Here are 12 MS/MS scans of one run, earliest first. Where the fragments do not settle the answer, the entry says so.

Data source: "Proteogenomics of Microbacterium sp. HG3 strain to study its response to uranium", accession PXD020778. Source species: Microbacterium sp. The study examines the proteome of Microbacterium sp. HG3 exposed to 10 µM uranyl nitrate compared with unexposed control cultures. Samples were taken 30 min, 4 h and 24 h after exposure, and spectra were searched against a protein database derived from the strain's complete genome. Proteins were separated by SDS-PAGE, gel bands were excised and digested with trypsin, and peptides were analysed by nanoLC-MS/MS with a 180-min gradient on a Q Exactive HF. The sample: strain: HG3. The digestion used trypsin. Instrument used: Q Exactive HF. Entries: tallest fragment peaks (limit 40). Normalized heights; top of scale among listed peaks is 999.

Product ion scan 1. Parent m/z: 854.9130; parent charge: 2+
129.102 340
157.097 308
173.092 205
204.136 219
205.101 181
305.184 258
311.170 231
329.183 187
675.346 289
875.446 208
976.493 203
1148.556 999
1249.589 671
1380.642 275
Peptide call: GVATMTGDTTVNQQTGK
Estimated confidence: high
Could also be: GVATMTSDATVNQQTGK (very low)
More than one sequence is compatible with the scan.
Monoisotopic mass: 1707.8098 Da
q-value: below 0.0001
Order not shown by the fragments: G1-V2, A3-T4, G7-D8, T10-V11, N12-Q14, G16-K17
Ion assignments under the best match:
- a2, 129.102
- b2, 157.097
- int(AT), 173.092
- y2, 204.136
- y3, 305.184
- b4-H2O, 311.170
- b4, 329.183
- y6, 675.346
- y8, 875.446
- y9, 976.493
- y11, 1148.556
- y12, 1249.589
- y13, 1380.642

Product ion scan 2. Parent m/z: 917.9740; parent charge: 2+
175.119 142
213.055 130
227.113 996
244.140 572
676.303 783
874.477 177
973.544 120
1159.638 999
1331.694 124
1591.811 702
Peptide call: SRPYGDSVVTGVGTINGR
Estimated confidence: high
Monoisotopic mass: 1833.9333 Da
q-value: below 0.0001
Order not shown by the fragments: S1-R2, P3-Y4, G5-D6, S7-V8, T10-G17
Ion assignments:
- y1, 175.119
- b2-NH3, 227.113
- b2, 244.140
- b6, 676.303
- y9, 874.477
- y10, 973.544
- y12, 1159.638
- y14, 1331.694
- y16, 1591.811

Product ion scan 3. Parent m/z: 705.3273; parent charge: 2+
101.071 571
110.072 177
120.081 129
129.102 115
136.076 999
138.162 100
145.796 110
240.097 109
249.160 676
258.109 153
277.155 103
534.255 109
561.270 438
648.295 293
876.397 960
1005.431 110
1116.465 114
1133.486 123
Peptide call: YLQEPMSPEGMK
Estimated confidence: high
Monoisotopic mass: 1408.6367 Da
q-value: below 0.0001
Order not shown by the fragments: Y1-L2, P5-M6, P8-K12
Ion assignments:
- imm Q, 101.071
- y1-H2O, 129.102
- imm Y, 136.076
- int(QE-H2O), 240.097
- a2, 249.160
- int(QE), 258.109
- b2, 277.155
- b4, 534.255
- y5, 561.270
- y6, 648.295
- y8, 876.397
- y9, 1005.431
- y10-NH3, 1116.465
- y10, 1133.486

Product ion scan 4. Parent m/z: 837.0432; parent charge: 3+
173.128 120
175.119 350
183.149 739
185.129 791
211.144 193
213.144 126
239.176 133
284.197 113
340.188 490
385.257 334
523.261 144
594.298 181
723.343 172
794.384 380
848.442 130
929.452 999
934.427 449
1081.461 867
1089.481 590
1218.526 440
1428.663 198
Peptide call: DGTEREFVM(+15.99)PLEC(+57.02)PEC(+57.02)GTPLR
Estimated confidence: high
Monoisotopic mass: 2508.1083 Da
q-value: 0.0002
Order not shown by the fragments: D1-V8, P10-L11, P14-T18, P19-L20
Ion assignments:
- y1, 175.119
- int(PL-CO), 183.149
- int(PL), 211.144
- int(PLE), 340.188
- y3, 385.257
- y8, 929.452
- b8, 934.427
- b9, 1081.461
- y9, 1089.481
- y10, 1218.526
- y12, 1428.663
Apparently also in the isolation window: IAVPNKGSLSETAADM(+15.99)LAEAGYAGR/3 at m/z 836.75, with b2 185.129, b3 284.197, y5 523.261, y6 594.298, y7 723.343, y8 794.384

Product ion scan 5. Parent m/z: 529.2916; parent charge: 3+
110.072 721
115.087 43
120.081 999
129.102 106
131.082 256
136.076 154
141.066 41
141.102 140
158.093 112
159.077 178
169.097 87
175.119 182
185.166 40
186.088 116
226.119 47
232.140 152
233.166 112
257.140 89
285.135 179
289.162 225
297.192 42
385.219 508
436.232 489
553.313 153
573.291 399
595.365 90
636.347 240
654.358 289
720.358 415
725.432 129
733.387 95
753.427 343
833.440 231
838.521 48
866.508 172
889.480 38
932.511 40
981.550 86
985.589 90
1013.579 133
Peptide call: RLDPATVLFHFGGR
Estimated confidence: very high
Monoisotopic mass: 1584.8525 Da
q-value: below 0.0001
Order not shown by the fragments: R1-D3, P4-A5
Ion assignments:
- imm H, 110.072
- imm F, 120.081
- int(PA-CO), 141.102
- y1-NH3, 158.093
- int(PA), 169.097
- y1, 175.119
- y2, 232.140
- int(FH-CO), 257.140
- int(FH), 285.135
- y3, 289.162
- b3, 385.219
- y4, 436.232
- b5, 553.313
- y5, 573.291
- b6-H2O, 636.347
- b6, 654.358
- y6, 720.358
- a7, 725.432
- b7, 753.427
- y7, 833.440
- a8, 838.521
- b8, 866.508
- y8, 932.511
- a9, 985.589
- b9, 1013.579

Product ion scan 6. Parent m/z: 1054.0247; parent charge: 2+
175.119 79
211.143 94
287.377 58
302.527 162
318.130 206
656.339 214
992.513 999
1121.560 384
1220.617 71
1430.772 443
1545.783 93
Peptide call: TTDMIDPLVEPPAAPPTADR
Estimated confidence: high
Monoisotopic mass: 2106.0303 Da
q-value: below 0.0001
Order not shown by the fragments: T1-D3, M4-I5, P7-L8, P11-A14, P15-D19
Ion assignments:
- y1, 175.119
- int(PL), 211.143
- b3, 318.130
- y6, 656.339
- y10, 992.513
- y11, 1121.560
- y12, 1220.617
- y14, 1430.772
- y15, 1545.783

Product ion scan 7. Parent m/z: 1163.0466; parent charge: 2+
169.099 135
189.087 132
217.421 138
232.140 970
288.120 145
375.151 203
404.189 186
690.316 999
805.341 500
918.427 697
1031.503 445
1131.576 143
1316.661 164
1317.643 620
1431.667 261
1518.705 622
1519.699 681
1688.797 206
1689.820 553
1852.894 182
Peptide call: VSTADYGLSDGEVILDGTQGDGR
Estimated confidence: high
Monoisotopic mass: 2324.0768 Da
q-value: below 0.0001
Order not shown by the fragments: V1-Y6, G7-L8, D10-V13, G17-Q19, G20-D21, G22-R23
Ion assignments:
- b2-H2O, 169.099
- int(ST), 189.087
- y2, 232.140
- int(TAD), 288.120
- int(STAD), 375.151
- y4, 404.189
- y7, 690.316
- y8, 805.341
- y9, 918.427
- y10, 1031.503
- y14, 1431.667
- y15, 1518.705
- y15 iso1, 1519.699
- y17, 1688.797

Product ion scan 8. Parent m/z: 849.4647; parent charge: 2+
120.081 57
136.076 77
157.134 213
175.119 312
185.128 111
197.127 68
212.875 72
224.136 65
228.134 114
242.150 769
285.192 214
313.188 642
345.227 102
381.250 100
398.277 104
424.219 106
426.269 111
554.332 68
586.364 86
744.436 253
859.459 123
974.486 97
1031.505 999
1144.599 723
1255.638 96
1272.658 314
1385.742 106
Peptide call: ALGALQLGDDSAAGLGIR
Estimated confidence: very high
Monoisotopic mass: 1696.9108 Da
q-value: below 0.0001
Order not shown by the fragments: A1-L2, S11-A12, A13-L15, G16-I17
Ion assignments:
- a2, 157.134
- y1, 175.119
- b2, 185.128
- b3-H2O, 224.136
- int(GLG), 228.134
- b3, 242.150
- a4, 285.192
- b4, 313.188
- y3, 345.227
- a5, 398.277
- b5, 426.269
- b6, 554.332
- y6, 586.364
- y8, 744.436
- y9, 859.459
- y10, 974.486
- y11, 1031.505
- y12, 1144.599
- y13-NH3, 1255.638
- y13, 1272.658
- y14, 1385.742

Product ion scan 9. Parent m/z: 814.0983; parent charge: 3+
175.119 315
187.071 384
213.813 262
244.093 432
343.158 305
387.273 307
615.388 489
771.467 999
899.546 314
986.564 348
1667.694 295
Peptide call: DAGVDVLVVDTANGQSQGVIDLVR
Estimated confidence: high
Monoisotopic mass: 2439.2605 Da
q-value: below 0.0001
Order not shown by the fragments: D1-A2, D5-Q15, G18-V19, I20-D21, L22-V23
Ion assignments:
- y1, 175.119
- b2, 187.071
- b3, 244.093
- b4, 343.158
- y3, 387.273
- y5, 615.388
- y7, 771.467
- y8, 899.546
- y9, 986.564

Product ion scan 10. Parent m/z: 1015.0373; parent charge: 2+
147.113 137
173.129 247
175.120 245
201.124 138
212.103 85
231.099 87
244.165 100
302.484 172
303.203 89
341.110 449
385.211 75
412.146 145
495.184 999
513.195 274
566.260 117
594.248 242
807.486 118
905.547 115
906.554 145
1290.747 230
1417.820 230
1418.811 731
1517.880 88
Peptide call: (-17.03)-QGDGATVGAGDLVVVQYLGVK
Estimated confidence: high
Monoisotopic mass: 2028.0528 Da
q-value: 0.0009
Order not shown by the fragments: Q1-G4, G8-V13, V14-L18, G19-V20
Ion assignments:
- y1, 147.113
- int(TV-CO), 173.129
- int(TV), 201.124
- y3, 303.203
- b4, 341.110
- int(GDLV), 385.211
- b5, 412.146
- b6-H2O, 495.184
- b6, 513.195
- b7-H2O, 594.248
- y8, 905.547
- y14, 1417.820

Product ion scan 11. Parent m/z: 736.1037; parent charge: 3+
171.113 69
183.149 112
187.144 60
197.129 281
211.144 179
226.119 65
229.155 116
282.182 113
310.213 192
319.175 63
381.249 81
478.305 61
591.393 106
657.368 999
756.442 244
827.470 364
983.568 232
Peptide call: ITLPLAPLVASFGVAVPQLSGR
Estimated confidence: low
Ion assignments:
- int(VA), 171.113
- int(LP-CO), 183.149
- a2, 187.144
- b2-H2O, 197.129
- int(LP), 211.144
- int(PQ), 226.119
- int(PLA), 282.182
- b3-H2O, 310.213
- y3, 319.175
- int(APLV), 381.249
- b6-H2O, 591.393
- y6, 657.368
- y7, 756.442
- y8, 827.470
- y10, 983.568

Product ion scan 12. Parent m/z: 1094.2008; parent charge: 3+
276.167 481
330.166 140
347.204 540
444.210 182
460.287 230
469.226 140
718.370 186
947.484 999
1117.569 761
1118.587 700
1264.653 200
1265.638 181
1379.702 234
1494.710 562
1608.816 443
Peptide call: SELNPLEEASAYQQLLDDFGITQEELATR
Estimated confidence: high
Monoisotopic mass: 3279.5783 Da
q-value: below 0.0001
Order not shown by the fragments: S1-L3, P5-L16, G20-I21, T22-Q23, T28-R29
Ion assignments:
- y2, 276.167
- b3, 330.166
- y3, 347.204
- b4, 444.210
- y4, 460.287
- int(PLEE), 469.226
- y6, 718.370
- y8, 947.484
- y10, 1117.569
- y11, 1264.653
- y13, 1494.710